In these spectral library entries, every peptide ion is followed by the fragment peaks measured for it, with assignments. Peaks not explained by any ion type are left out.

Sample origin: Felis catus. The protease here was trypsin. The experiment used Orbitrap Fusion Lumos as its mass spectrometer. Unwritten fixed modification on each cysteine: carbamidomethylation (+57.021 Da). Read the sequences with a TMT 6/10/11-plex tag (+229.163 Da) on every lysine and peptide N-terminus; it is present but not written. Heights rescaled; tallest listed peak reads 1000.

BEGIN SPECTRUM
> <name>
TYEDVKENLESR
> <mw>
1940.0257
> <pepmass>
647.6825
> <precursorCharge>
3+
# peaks
102.0545 (47) immonium E
112.0860 (46) immonium R-NH3
136.0751 (111) immonium Y
158.0915 (85) y_1-NH3
175.1181 (355) y_1
230.1692 (679) cleaved tag
245.1237 (100) y_2-NH3
262.1499 (933) y_2
303.2223 (95) a_1
331.2163 (216) b_1
494.2798 (72) b_2
504.2724 (57) y_4
552.8113 (54) y_7^2
597.8396 (241) b_6^2
601.2861 (51) y_5-NH3
602.3461 (1000) y_8^2
618.3177 (205) y_5
623.3217 (99) b_3
641.6766 (298) precursor-H2O^3
659.8602 (98) y_9^2
662.3614 (309) b_7^2
719.3821 (627) b_8^2
724.3807 (61) y_10^2
738.3467 (761) b_4
747.3572 (49) y_6
775.9214 (257) b_9^2
805.9111 (277) y_11^2
831.9322 (103) b_10-NH3^2
837.4113 (137) b_5
840.4448 (885) b_10^2
874.9472 (53) b_11-H2O^2
END SPECTRUM
P(correct): 99%

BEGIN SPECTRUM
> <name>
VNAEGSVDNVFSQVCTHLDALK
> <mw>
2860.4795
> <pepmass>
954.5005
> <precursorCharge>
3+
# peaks
101.0703 (87) immonium Q
110.0706 (351) immonium H
120.0801 (251) immonium F
216.0971 (141) int(SQ)
223.1546 (78) int(HL-CO)
230.0767 (63) int(DN)
230.1692 (572) cleaved tag
239.1132 (83) int(TH)
251.1494 (76) int(HL)
301.2426 (169) a_1
329.1443 (102) int(VDN)
329.2375 (275) b_1
352.1965 (78) int(THL)
359.1544 (54) int(GSVD)
363.1662 (59) int(FSQ)
366.1758 (60) int(HLD)
376.2744 (651) y_1
399.1431 (78) int(CTH)
443.2796 (231) b_2
463.2859 (135) y_6^2
486.3214 (87) a_3
489.3581 (371) y_2
513.8074 (45) y_7^2
514.3166 (283) b_3
560.3948 (871) y_3
593.8228 (188) y_8^2
615.3647 (48) a_4
643.3592 (553) b_4
675.4215 (1000) y_4
700.3784 (164) b_5
750.9054 (81) y_11^2
759.4159 (65) a_6
769.4012 (188) b_6-H2O
787.4122 (575) b_6
788.5051 (662) y_5
858.4880 (81) a_7
868.4685 (105) b_7-H2O
886.4794 (305) b_7
925.5637 (512) y_6
1001.5067 (719) b_8
1026.6110 (275) y_7
1087.5536 (55) a_9
1098.5321 (76) b_9-NH3
1115.5483 (806) b_9
1168.6263 (46) y_8-H2O
1169.6177 (57) y_8-NH3
1170.6288 (58) y_8-NH3+i
1186.6368 (442) y_8
1214.6172 (417) b_10
1285.7101 (151) y_9
1344.6617 (57) b_11-NH3
1361.6846 (170) b_11
1362.6854 (174) b_11+i
1430.7063 (54) b_12-H2O
1431.7054 (85) b_12-H2O+i
1448.7183 (79) b_12
1500.7971 (111) y_11
1501.8040 (144) y_11+i
END SPECTRUM
P(correct): 99%

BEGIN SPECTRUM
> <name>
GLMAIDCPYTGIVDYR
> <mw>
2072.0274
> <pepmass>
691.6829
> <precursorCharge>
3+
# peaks
104.0525 (49) immonium M
133.0424 (245) immonium C(cam)
136.0752 (241) immonium Y
175.1186 (145) y_1
229.1175 (127) int(ID)
230.1696 (502) cleaved tag
233.1275 (289) int(PY-CO)
261.1228 (77) int(PY)
265.1180 (69) int(YT)
321.1547 (90) y_2-NH3
338.1815 (1000) y_2
362.1724 (73) int(PYT)
400.2758 (203) b_2
421.1544 (62) int(CPY)
531.3147 (479) b_3
542.2751 (67) y_9^2
552.2752 (89) y_4
574.3580 (149) a_4
602.3521 (978) b_4
715.4340 (243) b_5
722.3817 (357) y_6
823.4282 (603) y_7
830.4622 (786) b_6
962.4922 (187) a_7
968.4720 (89) y_8-H2O
986.4900 (231) y_8
990.4896 (282) b_7
1065.5283 (104) y_9-H2O
1083.5432 (496) y_9
END SPECTRUM
P(correct): 99%

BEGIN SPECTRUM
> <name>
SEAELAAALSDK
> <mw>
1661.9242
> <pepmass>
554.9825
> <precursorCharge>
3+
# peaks
102.0545 (36) immonium E
115.0860 (29) int(AA-CO)
143.0811 (22) int(AA)
157.1328 (59) int(LA-CO)
173.1279 (20) int(LS-CO)
185.1276 (29) int(LA)
201.1223 (31) int(LS)
230.1694 (201) cleaved tag
376.2748 (581) y_1
446.2434 (33) b_2
491.3013 (316) y_2
517.2812 (66) b_3
560.3217 (39) y_3-H2O
578.3331 (1000) y_3
646.3226 (801) b_4
673.4061 (32) y_4-H2O
691.4167 (354) y_4
731.4133 (32) a_5
741.3940 (23) b_5-H2O
744.4398 (31) y_5-H2O
759.4061 (646) b_5
762.4534 (147) y_5
802.4512 (22) a_6
812.4304 (25) b_6-H2O
830.4427 (469) b_6
833.4904 (104) y_6
901.4797 (305) b_7
904.5262 (23) y_7
972.5159 (267) b_8
END SPECTRUM
P(correct): 99%

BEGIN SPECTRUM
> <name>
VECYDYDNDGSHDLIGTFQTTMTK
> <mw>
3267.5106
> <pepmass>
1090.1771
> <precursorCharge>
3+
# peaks
110.0708 (268) immonium H
230.1694 (212) cleaved tag
253.0925 (77) int(HD)
376.2747 (76) y_1
397.1465 (70) int(DGSH)
458.2802 (122) b_2
477.3216 (165) y_2
608.3643 (84) y_3
618.3096 (152) b_3
709.4077 (99) y_4
781.3754 (106) b_4
810.4591 (121) y_5
833.8318 (74) b_12-H2O^2
842.8367 (95) b_12^2
891.3475 (196) b_13-H2O^2
896.3993 (364) b_5
900.3510 (1000) b_13^2
921.4951 (69) y_6-NH3
956.8915 (235) b_14^2
1083.4626 (101) b_17-H2O^2
1085.5770 (94) y_7
1174.4912 (136) b_7
1243.6484 (266) y_9
1356.7397 (97) y_10
1403.5642 (106) b_9
1460.5767 (116) b_10
1469.8029 (90) y_11
1547.6100 (103) b_11
END SPECTRUM
P(correct): 99%